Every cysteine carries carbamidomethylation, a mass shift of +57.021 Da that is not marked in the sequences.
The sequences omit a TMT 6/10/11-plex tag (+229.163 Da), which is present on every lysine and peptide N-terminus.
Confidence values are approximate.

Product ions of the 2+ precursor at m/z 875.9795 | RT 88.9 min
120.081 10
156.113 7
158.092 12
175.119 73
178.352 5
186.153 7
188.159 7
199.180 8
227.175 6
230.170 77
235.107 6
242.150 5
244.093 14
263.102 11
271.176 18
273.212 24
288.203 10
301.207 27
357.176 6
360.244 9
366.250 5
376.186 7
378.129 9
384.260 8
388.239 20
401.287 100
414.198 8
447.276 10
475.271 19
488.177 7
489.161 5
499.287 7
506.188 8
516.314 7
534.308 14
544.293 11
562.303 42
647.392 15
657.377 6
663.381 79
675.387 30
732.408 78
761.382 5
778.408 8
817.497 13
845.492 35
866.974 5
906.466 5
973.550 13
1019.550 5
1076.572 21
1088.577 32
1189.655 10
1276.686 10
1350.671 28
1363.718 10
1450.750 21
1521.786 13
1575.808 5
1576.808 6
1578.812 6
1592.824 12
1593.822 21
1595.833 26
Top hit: ASSSLGLQDFDLLR (confidence 99%)
Mods: only the fixed ones
Elemental formula: C74[13C]4H128N19[15N]O25
Theoretical neutral mass: 1749.9464 Da
Bonds covered: 13 of 13
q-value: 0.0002
Residues the ladder does not order: none
Peaks accounted for: 120.08 = immonium F, 158.09 = y1-NH3, 175.12 = y1, 199.18 = internal-LL-CO, 227.18 = internal-LL, 230.17 = cleaved tag, 235.11 = internal-DF-CO, 242.15 = internal-LQ, 244.09 = internal-QD, 263.10 = internal-DF, 271.18 = y2-NH3, 273.21 = a1, 288.20 = y2, 301.21 = b1, 357.18 = internal-LQD, 360.24 = a2, 376.19 = internal-FDL, 378.13 = internal-DFD, 384.26 = y3-NH3, 388.24 = b2, 401.29 = y3, 414.20 = internal-GLQD, 447.28 = a3, 475.27 = b3, 499.29 = y4-NH3, 506.19 = internal-QDFD, 516.31 = y4, 534.31 = a4, 544.29 = b4-H2O, 562.30 = b4, 647.39 = a5, 657.38 = b5-H2O, 663.38 = y5, 675.39 = b5, 732.41 = b6, 761.38 = y6-NH3, 778.41 = y6, 817.50 = a7, 845.49 = b7, 866.97 = precursor-H2O++, 906.47 = y7, 973.55 = b8, 1019.55 = y8, 1076.57 = y9, 1088.58 = b9, 1189.66 = y10, 1276.69 = y11, 1350.67 = b11, 1363.72 = y12, 1450.75 = y13

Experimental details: The study covers Homo sapiens and Mus musculus. Protease: trypsin. Fragmentation was carried out by HCD, with LTQ Orbitrap as the instrument.